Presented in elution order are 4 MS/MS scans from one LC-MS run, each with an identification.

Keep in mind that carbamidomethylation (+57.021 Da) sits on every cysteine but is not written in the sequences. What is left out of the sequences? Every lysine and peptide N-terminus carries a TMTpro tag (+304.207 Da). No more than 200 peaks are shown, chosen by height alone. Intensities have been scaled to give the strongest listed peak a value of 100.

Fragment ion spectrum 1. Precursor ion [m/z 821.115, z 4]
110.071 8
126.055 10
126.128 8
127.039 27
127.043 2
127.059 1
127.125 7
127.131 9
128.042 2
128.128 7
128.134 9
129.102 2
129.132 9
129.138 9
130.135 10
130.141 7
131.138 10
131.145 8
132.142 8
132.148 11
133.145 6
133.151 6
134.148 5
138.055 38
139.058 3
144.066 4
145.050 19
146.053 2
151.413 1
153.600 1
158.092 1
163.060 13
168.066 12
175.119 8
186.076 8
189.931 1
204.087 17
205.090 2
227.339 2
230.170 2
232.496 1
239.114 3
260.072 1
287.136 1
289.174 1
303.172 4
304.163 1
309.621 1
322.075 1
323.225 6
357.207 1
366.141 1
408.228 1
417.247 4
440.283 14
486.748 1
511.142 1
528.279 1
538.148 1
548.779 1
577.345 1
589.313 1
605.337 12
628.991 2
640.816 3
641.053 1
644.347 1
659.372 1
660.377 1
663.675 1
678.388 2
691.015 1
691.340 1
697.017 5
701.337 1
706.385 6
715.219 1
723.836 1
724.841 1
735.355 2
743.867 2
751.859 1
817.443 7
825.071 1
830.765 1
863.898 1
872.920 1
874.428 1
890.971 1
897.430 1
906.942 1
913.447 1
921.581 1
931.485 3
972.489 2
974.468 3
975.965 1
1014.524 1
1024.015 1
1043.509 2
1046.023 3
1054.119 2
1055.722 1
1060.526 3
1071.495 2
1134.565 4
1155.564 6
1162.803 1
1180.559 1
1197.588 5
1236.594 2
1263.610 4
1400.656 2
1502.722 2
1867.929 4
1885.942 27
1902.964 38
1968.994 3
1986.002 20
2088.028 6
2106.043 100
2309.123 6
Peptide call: YHTHEN[Glycan:HexNAc2Hex6]GTLEIER [good]
Bonds covered: 9 of 12
Assigned peaks:
mz,ion
175.12,y1+
304.16,y2+
417.25,y3+
659.37,y5+
817.44,y7+
931.49,y8+
1060.53,y9+
1197.59,y10+
605.34,b2+
303.17,b2++
706.39,b3+
972.49,b5+
486.75,b5++
743.87,b10++
158.09,y1-NH3+
287.14,y2-NH3+
528.28,y4-H2O+
1043.51,y9-NH3+
1180.56,y10-NH3+
640.82,y11-H2O++
735.36,b10-NH3++
440.28,a1+
577.35,a2+
678.39,a3+
138.06,oxonium HexNAc fragment
144.07,oxonium HexNAc fragment
168.07,oxonium HexNAc-2H2O
186.08,oxonium HexNAc-H2O
204.09,oxonium HexNAc
366.14,oxonium HexHexNAc
1902.96,Y0+
2106.04,Y1+
2309.12,Y2+
239.11,int(HT)
110.07,imm(H)
126.13,reporter ion
127.13,reporter ion
127.13,reporter ion
128.13,reporter ion
128.13,reporter ion
129.13,reporter ion
129.14,reporter ion
130.14,reporter ion
130.14,reporter ion
131.14,reporter ion
131.15,reporter ion
132.14,reporter ion
132.15,reporter ion
133.15,reporter ion
133.15,reporter ion
134.15,reporter ion
139.06,oxonium HexNAc fragment 13C
205.09,oxonium HexNAc 13C

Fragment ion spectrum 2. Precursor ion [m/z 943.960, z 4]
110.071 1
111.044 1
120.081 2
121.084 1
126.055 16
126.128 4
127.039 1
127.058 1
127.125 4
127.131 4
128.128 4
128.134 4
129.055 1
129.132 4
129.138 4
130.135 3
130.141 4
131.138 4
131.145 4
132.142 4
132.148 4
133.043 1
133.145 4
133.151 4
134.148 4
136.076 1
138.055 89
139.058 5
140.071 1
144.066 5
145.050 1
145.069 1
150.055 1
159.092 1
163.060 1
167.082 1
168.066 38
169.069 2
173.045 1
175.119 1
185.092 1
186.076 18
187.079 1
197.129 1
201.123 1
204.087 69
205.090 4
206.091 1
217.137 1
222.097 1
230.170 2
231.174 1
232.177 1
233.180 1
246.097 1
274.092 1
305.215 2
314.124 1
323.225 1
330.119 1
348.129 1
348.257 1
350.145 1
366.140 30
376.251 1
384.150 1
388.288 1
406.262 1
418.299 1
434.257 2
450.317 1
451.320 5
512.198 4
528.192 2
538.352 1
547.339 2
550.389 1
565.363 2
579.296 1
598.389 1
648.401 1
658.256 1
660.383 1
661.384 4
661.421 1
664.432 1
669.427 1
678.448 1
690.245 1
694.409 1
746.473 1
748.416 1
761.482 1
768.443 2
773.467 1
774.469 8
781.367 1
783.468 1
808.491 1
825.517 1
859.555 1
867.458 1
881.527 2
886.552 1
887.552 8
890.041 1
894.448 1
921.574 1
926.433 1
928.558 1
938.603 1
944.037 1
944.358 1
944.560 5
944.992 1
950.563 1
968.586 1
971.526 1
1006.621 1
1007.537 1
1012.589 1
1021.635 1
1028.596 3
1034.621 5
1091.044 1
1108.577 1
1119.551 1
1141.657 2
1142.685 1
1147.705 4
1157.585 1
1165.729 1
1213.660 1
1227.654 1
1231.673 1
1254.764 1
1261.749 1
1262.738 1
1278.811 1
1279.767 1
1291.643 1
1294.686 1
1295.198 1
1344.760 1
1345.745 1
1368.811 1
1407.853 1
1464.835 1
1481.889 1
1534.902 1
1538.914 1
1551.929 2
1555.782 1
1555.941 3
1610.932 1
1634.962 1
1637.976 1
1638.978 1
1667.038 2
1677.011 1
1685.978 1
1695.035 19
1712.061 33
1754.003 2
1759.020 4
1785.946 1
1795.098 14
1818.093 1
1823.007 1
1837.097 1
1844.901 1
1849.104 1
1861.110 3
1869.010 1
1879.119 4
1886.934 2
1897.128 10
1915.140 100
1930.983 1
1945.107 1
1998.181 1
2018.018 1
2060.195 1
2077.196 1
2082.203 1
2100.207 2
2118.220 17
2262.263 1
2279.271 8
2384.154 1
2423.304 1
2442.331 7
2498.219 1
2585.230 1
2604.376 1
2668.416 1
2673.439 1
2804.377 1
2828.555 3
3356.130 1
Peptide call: ELNILFLNK plus an N-glycan near 2061 Da; its composition is open [good]
Assigned peaks:
mz,ion
451.32,y1+
565.36,y2+
825.52,y4+
434.26,b1+
547.34,b2+
661.38,b3+
774.47,b4+
887.55,b5+
1034.62,b6+
1147.71,b7+
746.47,a4+
859.56,a5+
1006.62,a6+
138.06,oxonium HexNAc fragment
144.07,oxonium HexNAc fragment
168.07,oxonium HexNAc-2H2O
186.08,oxonium HexNAc-H2O
204.09,oxonium HexNAc
366.14,oxonium HexHexNAc
512.20,oxonium HexHexNAcFuc
528.19,oxonium Hex2HexNAc
1712.06,Y0+
1915.14,Y1+
2118.22,Y2+
2442.33,Y4+
2604.38,Y5+
120.08,imm(F)
305.22,tag ion
126.13,reporter ion
127.13,reporter ion
127.13,reporter ion
128.13,reporter ion
128.13,reporter ion
129.13,reporter ion
129.14,reporter ion
130.14,reporter ion
130.14,reporter ion
131.14,reporter ion
131.15,reporter ion
132.14,reporter ion
132.15,reporter ion
133.15,reporter ion
133.15,reporter ion
134.15,reporter ion
121.08,imm(F) 13C
139.06,oxonium HexNAc fragment 13C
145.07,oxonium HexNAc fragment 13C
169.07,oxonium HexNAc-2H2O 13C
187.08,oxonium HexNAc-H2O 13C
205.09,oxonium HexNAc 13C
206.09,oxonium HexNAc 13C2

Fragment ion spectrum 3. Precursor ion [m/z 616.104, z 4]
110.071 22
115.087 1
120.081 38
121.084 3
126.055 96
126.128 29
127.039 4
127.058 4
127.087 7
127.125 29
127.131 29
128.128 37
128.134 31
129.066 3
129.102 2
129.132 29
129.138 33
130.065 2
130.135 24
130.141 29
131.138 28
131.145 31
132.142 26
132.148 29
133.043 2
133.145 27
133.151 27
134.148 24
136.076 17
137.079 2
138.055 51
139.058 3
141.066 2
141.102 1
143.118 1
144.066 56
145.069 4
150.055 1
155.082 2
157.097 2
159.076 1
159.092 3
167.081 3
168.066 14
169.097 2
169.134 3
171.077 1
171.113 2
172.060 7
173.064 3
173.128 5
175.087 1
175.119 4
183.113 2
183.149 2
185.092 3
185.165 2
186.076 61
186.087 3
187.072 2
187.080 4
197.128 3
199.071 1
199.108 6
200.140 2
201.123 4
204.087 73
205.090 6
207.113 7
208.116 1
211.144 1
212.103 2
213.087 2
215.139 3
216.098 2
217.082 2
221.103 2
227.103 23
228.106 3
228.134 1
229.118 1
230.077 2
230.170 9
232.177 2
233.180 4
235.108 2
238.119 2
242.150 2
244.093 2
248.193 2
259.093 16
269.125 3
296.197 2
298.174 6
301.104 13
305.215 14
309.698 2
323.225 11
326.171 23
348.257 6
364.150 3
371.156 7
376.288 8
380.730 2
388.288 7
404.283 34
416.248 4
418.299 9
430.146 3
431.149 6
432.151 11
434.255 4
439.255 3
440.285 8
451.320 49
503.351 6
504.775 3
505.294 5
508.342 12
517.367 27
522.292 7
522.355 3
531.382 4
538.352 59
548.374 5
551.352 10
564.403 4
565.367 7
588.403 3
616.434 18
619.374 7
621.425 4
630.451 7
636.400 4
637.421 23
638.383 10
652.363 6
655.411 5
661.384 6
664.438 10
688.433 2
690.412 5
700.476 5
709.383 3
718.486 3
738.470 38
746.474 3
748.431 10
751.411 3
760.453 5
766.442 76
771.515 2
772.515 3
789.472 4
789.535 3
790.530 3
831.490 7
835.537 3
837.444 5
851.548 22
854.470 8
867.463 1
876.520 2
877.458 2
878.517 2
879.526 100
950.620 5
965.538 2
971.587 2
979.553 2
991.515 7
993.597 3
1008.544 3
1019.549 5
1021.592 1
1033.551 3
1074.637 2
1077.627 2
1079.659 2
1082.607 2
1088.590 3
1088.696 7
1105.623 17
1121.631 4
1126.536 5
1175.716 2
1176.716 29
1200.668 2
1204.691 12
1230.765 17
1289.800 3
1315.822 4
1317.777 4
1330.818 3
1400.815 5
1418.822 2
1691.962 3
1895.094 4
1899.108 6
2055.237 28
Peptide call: VFSQIPEVITVSK plus O-linked sugar of composition HexNAc2 (+406.159 Da), site not determined [good]
Assigned peaks:
mz,ion
451.32,y1+
538.35,y2+
637.42,y3+
738.47,y4+
851.55,y5+
950.62,y6+
1176.72,y8+
1289.80,y9+
404.28,b1+
551.35,b2+
638.38,b3+
766.44,b4+
879.53,b5+
1105.62,b7+
1204.69,b8+
1317.78,b9+
636.40,y9-H2O++
748.43,b4-H2O+
1088.59,b7-NH3+
1400.82,b10-H2O+
376.29,a1+
1077.63,a7+
138.06,oxonium HexNAc fragment
144.07,oxonium HexNAc fragment
168.07,oxonium HexNAc-2H2O
186.08,oxonium HexNAc-H2O
204.09,oxonium HexNAc
2055.24,Y0+
173.13,int(TV-CO)
183.11,int(TV-H2O)
183.15,int(IP-CO)
197.13,int(IT-H2O)
199.11,int(PE-CO)
201.12,int(TV)
207.11,int(FS-CO)
211.14,int(IP)
215.14,int(IT)
216.10,int(SQ)
227.10,int(PE)
229.12,int(EV)
235.11,int(FS)
242.15,int(QI)
326.17,int(PEV)
439.26,int(IPEV)
120.08,imm(F)
305.22,tag ion
126.13,reporter ion
127.13,reporter ion
127.13,reporter ion
128.13,reporter ion
128.13,reporter ion
129.13,reporter ion
129.14,reporter ion
130.14,reporter ion
130.14,reporter ion
131.14,reporter ion
131.15,reporter ion
132.14,reporter ion
132.15,reporter ion
133.15,reporter ion
133.15,reporter ion
134.15,reporter ion
121.08,imm(F) 13C
139.06,oxonium HexNAc fragment 13C
145.07,oxonium HexNAc fragment 13C
187.08,oxonium HexNAc-H2O 13C
205.09,oxonium HexNAc 13C
208.12,int(FS-CO) 13C
228.11,int(PE) 13C

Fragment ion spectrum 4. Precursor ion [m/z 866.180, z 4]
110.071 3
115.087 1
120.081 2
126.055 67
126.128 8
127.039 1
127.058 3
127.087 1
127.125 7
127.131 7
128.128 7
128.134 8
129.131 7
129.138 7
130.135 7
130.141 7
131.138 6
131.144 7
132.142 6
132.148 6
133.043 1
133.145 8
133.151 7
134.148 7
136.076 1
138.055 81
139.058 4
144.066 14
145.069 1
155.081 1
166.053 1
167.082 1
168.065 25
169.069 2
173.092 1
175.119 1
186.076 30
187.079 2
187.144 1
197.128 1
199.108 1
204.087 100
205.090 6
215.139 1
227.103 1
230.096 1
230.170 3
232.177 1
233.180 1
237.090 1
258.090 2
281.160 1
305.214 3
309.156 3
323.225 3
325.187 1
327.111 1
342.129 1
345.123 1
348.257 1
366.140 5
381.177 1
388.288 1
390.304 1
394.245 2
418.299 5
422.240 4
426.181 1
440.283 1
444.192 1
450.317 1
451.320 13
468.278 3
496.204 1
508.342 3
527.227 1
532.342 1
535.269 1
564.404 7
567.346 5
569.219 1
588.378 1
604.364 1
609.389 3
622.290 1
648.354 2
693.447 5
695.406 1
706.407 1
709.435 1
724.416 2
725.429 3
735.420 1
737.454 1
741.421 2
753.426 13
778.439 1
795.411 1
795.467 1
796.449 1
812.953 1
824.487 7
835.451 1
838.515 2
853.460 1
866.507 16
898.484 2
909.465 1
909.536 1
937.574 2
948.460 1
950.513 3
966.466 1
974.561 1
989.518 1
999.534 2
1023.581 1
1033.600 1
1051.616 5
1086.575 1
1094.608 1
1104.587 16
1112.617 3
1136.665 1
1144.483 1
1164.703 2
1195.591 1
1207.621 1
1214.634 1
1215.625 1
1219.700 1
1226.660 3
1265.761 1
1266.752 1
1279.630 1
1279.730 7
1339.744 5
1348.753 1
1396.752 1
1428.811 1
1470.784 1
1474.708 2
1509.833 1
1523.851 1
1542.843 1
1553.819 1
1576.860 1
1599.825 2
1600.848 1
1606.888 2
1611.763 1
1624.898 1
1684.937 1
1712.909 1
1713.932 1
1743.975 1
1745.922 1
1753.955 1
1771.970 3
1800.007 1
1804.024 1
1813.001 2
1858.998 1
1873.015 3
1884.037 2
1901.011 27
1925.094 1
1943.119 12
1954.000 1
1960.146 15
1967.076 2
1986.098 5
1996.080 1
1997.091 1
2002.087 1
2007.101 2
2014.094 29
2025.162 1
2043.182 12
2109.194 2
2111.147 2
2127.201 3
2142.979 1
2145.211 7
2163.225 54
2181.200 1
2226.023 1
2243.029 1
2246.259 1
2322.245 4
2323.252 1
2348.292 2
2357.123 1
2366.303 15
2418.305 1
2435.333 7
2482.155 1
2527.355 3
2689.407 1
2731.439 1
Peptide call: IN[Glycan:HexNAc5Hex3]YTINIMELK [good]
Bonds covered: 9 of 10
Assigned peaks:
mz,ion
451.32,y1+
564.40,y2+
693.45,y3+
824.49,y4+
937.57,y5+
1051.62,y6+
1164.70,y7+
1542.84,y10+
418.30,b1+
695.41,b3+
1023.58,b6+
1136.67,b7+
390.30,a1+
138.06,oxonium HexNAc fragment
144.07,oxonium HexNAc fragment
168.07,oxonium HexNAc-2H2O
186.08,oxonium HexNAc-H2O
204.09,oxonium HexNAc
366.14,oxonium HexHexNAc
1960.15,Y0+
2163.23,Y1+
2366.30,Y2+
187.14,int(TI-CO)
197.13,int(TI-H2O)
215.14,int(TI)
136.08,imm(Y)
305.21,tag ion
126.13,reporter ion
127.13,reporter ion
127.13,reporter ion
128.13,reporter ion
128.13,reporter ion
129.13,reporter ion
129.14,reporter ion
130.14,reporter ion
130.14,reporter ion
131.14,reporter ion
131.14,reporter ion
132.14,reporter ion
132.15,reporter ion
133.15,reporter ion
133.15,reporter ion
134.15,reporter ion
139.06,oxonium HexNAc fragment 13C
145.07,oxonium HexNAc fragment 13C
169.07,oxonium HexNAc-2H2O 13C
187.08,oxonium HexNAc-H2O 13C
205.09,oxonium HexNAc 13C

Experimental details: Organism(s): Rattus norvegicus. Protease used: trypsin. The mass spectrometer was Q Exactive HF.